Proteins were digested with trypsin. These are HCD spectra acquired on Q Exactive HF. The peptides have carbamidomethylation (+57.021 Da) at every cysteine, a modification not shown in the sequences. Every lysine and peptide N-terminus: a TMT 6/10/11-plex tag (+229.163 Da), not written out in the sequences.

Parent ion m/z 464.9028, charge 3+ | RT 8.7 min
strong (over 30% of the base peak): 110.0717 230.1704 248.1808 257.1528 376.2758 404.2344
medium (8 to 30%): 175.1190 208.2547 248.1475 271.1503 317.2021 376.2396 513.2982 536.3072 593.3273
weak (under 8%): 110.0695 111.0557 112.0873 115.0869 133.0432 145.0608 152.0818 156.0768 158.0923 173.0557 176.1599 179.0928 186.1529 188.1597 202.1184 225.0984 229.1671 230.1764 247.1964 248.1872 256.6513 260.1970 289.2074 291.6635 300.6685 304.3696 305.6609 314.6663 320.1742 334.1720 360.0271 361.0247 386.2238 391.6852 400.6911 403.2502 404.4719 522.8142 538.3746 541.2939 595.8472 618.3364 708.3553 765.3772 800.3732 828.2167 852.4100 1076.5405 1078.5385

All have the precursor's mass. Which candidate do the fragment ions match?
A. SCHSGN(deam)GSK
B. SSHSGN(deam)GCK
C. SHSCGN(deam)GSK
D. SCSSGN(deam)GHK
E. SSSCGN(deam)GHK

B - SSHSGN(deam)GCK.

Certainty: 99%
Assignments: H immonium = 110.0717, b2 = 404.2344, whole tag = 230.1704, y1 = 376.2758, y3 = 593.3273, a2 = 376.2396, b3^2 = 271.1503, b1 = 317.2021, a3 = 513.2982, y2 = 536.3072, b2-18 = 386.2238, b4^2 = 314.6663, b4-18^2 = 305.6609, a1 = 289.2074, y5 = 765.3772, b5-18^2 = 334.1720, b3 = 541.2939, y4 = 708.3553, b6^2 = 400.6911, b6-18^2 = 391.6852, internal SG = 145.0608, y6 = 852.4100, internal SH = 225.0984, C(cam) immonium = 133.0432, b6 = 800.3732, internal GN(deam) = 173.0557